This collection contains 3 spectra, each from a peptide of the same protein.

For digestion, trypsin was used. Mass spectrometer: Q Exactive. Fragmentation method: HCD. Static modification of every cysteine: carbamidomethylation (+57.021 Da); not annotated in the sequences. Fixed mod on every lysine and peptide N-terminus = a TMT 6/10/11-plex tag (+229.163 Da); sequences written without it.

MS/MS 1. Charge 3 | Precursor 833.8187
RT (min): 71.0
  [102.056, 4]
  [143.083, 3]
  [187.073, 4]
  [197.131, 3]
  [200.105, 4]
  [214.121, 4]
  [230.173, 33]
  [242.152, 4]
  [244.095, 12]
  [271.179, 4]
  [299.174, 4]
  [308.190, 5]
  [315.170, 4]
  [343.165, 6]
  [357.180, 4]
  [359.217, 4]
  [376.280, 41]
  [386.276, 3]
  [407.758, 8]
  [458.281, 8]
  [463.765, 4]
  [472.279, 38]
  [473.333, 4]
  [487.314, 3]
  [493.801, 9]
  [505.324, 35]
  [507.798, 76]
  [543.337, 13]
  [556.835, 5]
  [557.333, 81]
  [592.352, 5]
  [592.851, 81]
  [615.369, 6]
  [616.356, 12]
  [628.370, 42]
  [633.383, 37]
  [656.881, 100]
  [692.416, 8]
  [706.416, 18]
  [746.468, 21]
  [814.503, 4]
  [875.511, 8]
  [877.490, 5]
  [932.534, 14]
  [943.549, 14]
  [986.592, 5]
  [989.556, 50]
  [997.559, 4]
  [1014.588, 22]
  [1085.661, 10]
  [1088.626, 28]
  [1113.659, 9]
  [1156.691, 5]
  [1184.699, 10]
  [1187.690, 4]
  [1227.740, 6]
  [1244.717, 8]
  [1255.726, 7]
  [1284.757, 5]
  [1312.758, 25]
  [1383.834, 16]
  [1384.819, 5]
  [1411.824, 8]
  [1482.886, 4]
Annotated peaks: 376.280 is y(1)+ +K, 505.324 is y(2)+ +E, 633.383 is y(3)+ +Q, 746.468 is y(4)+ +I, 875.511 is y(5)+ +E, 932.534 is y(6)+ +G, 989.556 is y(7)+ +G, 1088.626 is y(8)+ +V, 1187.690 is y(9)+ +V, 1244.717 is y(10)+ +G, 386.276 is b(1)+ +R, 814.503 is b(5)+, 407.758 is b(5)++, 943.549 is b(6)+ +E, 472.279 is b(6)++, 1014.588 is b(7)+ +A, 507.798 is b(7)++, 1113.659 is b(8)+ +V, 557.333 is b(8)++, 1184.699 is b(9)+ +A, 592.851 is b(9)++, 1255.726 is b(10)+ +A, 628.370 is b(10)++, 1312.758 is b(11)+ +G, 656.881 is b(11)++, 1411.824 is b(12)+ +V, 706.416 is b(12)++, 877.490 is b(16)++, 487.314 is y(2)-H2O+, 615.369 is y(3)-H2O+, 616.356 is y(3)-NH3+, 308.190 is y(3)-H2O++, 463.765 is b(6)-NH3++, 997.559 is b(7)-NH3+, 986.592 is a(7)+, 1085.661 is a(8)+, 1227.740 is a(10)+, 1284.757 is a(11)+, 1383.834 is a(12)+, 143.083 is int. AA, 187.073 is int. GE, 200.105 is int. AAG, 214.121 is int. VGG, 242.152 is int. IQ, 244.095 is int. GGE, 299.174 is int. VAAG, 343.165 is int. VGGE, 357.180 is int. GGEI, 102.056 is E immonium, 230.173 is tag ion
Peptide: RLSVEEAVAAGVVGGEIQEK
Conf.: 99%

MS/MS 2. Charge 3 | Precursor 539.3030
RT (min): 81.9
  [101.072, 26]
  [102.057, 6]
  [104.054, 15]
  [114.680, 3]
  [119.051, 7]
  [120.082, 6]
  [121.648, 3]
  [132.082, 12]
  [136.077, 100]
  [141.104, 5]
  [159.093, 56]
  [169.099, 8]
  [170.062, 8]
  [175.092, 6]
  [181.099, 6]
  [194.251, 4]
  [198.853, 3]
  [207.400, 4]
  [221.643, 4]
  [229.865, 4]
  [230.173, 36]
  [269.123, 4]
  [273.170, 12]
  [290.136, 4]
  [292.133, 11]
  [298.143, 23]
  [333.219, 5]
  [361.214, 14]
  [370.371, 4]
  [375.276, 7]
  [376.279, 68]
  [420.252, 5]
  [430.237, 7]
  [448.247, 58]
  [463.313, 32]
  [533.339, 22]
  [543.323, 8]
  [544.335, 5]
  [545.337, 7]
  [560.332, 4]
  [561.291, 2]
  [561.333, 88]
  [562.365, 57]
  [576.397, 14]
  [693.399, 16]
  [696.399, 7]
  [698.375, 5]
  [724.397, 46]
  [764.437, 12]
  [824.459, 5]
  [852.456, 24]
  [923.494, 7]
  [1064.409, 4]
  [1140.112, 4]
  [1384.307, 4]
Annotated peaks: 376.279 is y(1)+ +K, 562.365 is y(2)+ +W, 693.399 is y(3)+ +M, 764.437 is y(4)+ +A, 361.214 is b(1)+ +M, 448.247 is b(2)+ +S, 561.333 is b(3)+ +I, 724.397 is b(4)+ +Y, 852.456 is b(5)+ +Q, 923.494 is b(6)+ +A, 545.337 is y(2)-NH3+, 273.170 is y(2)-NH3++, 430.237 is b(2)-H2O+, 543.323 is b(3)-H2O+, 333.219 is a(1)+, 420.252 is a(2)+, 533.339 is a(3)+, 696.399 is a(4)+, 824.459 is a(5)+, 292.133 is int. YQ, 101.072 is Q immonium, 104.054 is M immonium, 136.077 is Y immonium, 159.093 is W immonium, 230.173 is tag ion
Peptide: MSIYQAMWK
Conf.: 99%

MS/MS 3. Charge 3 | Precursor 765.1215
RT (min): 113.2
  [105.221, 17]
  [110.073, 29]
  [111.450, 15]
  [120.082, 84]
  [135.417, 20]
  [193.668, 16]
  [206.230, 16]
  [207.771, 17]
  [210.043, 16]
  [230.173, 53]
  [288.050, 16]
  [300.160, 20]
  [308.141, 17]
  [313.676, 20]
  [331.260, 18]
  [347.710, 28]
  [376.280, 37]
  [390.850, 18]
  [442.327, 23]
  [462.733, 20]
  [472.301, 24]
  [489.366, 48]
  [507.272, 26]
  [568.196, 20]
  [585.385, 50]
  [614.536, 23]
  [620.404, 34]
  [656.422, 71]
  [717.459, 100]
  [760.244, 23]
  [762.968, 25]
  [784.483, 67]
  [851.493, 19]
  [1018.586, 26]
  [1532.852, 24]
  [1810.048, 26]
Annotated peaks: 376.280 is y(1)+ +K, 489.366 is y(2)+ +L, 620.404 is y(3)+ +M, 717.459 is y(4)+ +P, 472.301 is b(2)+ +EL, 585.385 is b(3)+ +L, 656.422 is b(4)+ +A, 784.483 is b(5)+ +Q, 1018.586 is b(7)+ +FS, 120.082 is F immonium, 230.173 is tag ion
Peptide: ELLAQFSSGSLTLPMLK
Conf.: 99%

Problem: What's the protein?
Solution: Epiplakin (Eppk1, Q8R0W0, Mus musculus).